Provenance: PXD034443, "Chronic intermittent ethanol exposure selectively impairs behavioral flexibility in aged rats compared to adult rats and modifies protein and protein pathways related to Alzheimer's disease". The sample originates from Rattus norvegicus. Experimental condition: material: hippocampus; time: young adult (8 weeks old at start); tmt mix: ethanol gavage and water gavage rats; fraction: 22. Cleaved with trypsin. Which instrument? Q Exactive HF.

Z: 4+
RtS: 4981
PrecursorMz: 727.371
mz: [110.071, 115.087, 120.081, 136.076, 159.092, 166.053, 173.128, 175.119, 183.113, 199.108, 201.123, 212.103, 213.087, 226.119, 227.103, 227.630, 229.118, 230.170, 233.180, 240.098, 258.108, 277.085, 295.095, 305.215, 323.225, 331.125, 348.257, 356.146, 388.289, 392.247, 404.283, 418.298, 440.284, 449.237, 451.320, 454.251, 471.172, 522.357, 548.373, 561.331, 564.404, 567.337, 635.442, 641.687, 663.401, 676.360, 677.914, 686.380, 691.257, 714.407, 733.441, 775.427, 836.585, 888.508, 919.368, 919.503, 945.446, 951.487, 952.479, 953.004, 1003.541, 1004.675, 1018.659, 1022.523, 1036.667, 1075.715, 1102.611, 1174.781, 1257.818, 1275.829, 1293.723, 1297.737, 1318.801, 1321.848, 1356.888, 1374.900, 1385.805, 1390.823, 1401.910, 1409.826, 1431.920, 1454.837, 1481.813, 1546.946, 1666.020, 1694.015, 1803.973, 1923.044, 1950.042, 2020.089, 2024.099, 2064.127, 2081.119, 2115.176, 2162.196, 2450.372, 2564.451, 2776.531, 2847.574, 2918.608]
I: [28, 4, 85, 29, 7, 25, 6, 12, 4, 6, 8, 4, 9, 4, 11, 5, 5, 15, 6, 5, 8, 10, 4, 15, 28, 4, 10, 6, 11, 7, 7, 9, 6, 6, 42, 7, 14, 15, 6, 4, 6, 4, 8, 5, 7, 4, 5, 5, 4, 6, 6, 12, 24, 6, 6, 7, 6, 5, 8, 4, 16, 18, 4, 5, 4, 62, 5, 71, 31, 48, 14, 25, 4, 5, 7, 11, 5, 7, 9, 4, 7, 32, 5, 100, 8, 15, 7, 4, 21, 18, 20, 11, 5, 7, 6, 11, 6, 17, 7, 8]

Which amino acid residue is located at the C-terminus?
M (methionine).

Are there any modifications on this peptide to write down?
Yes, it is modified: a TMTpro tag on the N-terminus, a TMTpro tag on K2 and oxidation on M21.

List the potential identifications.
[TMTpro]-VK[TMTpro]PAAVTVGDFPEEDYGLDEM[Oxidation]
Probability: 0.99
Alternative assignments: none close

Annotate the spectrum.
[(1546.946, "b10"), (120.081, "imm(F)"), (1174.781, "b6"), (1075.715, "b5"), (1275.829, "b7"), (1257.818, "b7-H2O"), (136.076, "imm(Y)"), (166.053, "y1"), (836.585, "b2"), (1004.675, "b4"), (1694.015, "b11"), (305.215, "whole tag"), (471.172, "internal PEED"), (227.103, "internal PE"), (1374.900, "b8"), (277.085, "y2-H2O"), (201.123, "internal VT"), (1666.020, "a11"), (1356.888, "b8-H2O"), (1431.920, "b9"), (404.283, "b1"), (199.108, "internal PE-CO"), (173.128, "internal VT-CO"), (356.146, "internal PEE"), (229.118, "internal LD"), (691.257, "internal PEEDYG"), (183.113, "internal VT-H2O"), (295.095, "y2")]

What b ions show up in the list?
b1, b2, b4, b5, b6, b7, b8, b9, b10 and b11.

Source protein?
Tubulin-folding cofactor B (Tbcb, Q1RP74), residues 224 to 244; it is shared, with other genes numbering 1.